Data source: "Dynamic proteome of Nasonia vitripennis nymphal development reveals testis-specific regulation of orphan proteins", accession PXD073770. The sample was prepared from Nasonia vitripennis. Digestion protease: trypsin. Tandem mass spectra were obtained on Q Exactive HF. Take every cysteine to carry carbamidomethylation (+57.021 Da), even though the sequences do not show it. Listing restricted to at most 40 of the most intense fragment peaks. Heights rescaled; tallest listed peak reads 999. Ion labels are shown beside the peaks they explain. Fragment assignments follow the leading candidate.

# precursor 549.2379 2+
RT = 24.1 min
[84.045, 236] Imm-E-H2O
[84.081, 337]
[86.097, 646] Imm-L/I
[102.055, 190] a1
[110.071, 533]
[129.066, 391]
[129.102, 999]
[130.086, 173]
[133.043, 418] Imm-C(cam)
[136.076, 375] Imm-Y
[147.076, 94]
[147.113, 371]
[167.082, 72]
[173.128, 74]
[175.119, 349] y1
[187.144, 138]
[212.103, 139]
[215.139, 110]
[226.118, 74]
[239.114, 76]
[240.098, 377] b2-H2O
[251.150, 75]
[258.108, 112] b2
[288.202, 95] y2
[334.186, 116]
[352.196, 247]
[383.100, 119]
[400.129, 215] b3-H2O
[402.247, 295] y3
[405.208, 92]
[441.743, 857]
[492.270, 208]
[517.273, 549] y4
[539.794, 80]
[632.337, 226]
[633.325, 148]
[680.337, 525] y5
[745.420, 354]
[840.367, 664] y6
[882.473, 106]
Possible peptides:
1. EQCYDNIR, almost certain
PTMs: only the fixed ones; Formula: C44H68N14O17S; Monoisotopic mass: 1096.4608 Da; Precursor error: +0.4 ppm; Intensity explained: 45%; Bond coverage: 6 of 7; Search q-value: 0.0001; Protein match: Coronin (100121211, A0A7M7QSN5); Location: 22-29; Protein's organism: Nasonia vitripennis; Measured neutral mass: 1096.461 Da; Order not fixed by the main ion series: E1-Q2
Probably mixed in: LTHLNLSGNK, 2+, precursor 548.81. Ions: y1 (147.113), b2 (215.139), b3 (352.196), y4 (405.208), y6 (632.337), y7 (745.420), y8 (882.473)